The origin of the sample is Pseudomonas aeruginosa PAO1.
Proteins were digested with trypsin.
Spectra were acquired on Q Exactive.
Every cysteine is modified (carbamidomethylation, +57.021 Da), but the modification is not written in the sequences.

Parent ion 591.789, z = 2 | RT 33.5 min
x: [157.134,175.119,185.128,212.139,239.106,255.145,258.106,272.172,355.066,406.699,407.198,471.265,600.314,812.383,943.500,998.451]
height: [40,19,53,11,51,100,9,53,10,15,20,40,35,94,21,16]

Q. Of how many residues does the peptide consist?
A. 11 residues in total.

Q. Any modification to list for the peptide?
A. No, none to report.

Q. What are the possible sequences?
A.
* IAADPDEPQAR	confident, 99%

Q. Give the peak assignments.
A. 175.119: y(1), 471.265: y(4), 600.314: y(5), 812.383: y(7), 406.699: y(7)^2, 998.451: y(9), 185.128: b(2), 157.134: a(2), 258.106: int AAD